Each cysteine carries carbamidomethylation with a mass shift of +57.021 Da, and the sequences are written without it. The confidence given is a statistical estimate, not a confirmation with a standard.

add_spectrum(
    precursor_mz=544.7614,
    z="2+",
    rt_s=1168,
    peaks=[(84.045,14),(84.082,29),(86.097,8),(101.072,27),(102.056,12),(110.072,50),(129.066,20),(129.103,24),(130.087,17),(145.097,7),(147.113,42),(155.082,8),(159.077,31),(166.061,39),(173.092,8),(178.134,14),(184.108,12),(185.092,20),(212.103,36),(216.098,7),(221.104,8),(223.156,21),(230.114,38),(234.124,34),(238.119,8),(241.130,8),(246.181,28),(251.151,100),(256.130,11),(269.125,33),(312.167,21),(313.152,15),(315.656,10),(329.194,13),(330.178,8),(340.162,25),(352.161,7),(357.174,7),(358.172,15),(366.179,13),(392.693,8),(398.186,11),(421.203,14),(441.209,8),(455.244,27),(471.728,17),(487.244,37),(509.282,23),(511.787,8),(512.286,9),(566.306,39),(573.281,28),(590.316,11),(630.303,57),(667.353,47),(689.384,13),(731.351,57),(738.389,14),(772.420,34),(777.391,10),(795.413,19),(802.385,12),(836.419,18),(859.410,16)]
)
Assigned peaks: 329.194 y3 +GPR, 573.281 y5 +PM[Oxidation], 630.303 y6 +G, 315.656 y6^2, 731.351 y7 +T, 366.179 y7^2, 802.385 y8 +A, 859.410 y9 +G, 129.066 b2 +GA, 230.114 b3 +T, 358.172 b5 +GA, 312.167 y3-NH3, 509.282 y5-CH4SO, 566.306 y6-CH4SO, 667.353 y7-CH4SO, 357.174 y7-H2O^2, 738.389 y8-CH4SO, 392.693 y8-H2O^2, 795.413 y9-CH4SO, 421.203 y9-H2O^2, 471.728 y10-H2O^2, 212.103 b3-H2O, 269.125 b4-H2O, 340.162 b5-H2O, 441.209 b6-H2O, 101.072 a2, 330.178 a5, 238.119 int TGP-H2O, 256.130 int TGP
Possible peptides:
- GATGATGPM[Oxidation]GPR	very strong, 99%
PTMs: oxidation on M9
Chemical formula: C43H73N15O16S
Theoretical neutral mass: 1087.5080 Da
Mass error: +0.2 ppm
Intensity explained: 46%
Backbone bonds with an ion: 7 of 11
Looks chimeric with: LHM[Oxidation]VTNEVK, 2+, precursor 543.78. Ions: 147.113 y1, 246.181 y2, 251.151 b2, 398.186 b3, 590.316 y5, 689.384 y6, 836.419 y7

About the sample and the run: Biological source: Sparus aurata. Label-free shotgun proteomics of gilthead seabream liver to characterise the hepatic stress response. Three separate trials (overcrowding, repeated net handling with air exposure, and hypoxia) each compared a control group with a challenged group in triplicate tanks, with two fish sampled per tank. Sample conditions: material: liver; trial: net handling; time: 45 days. The proteins were cleaved with trypsin. Measured on Q Exactive.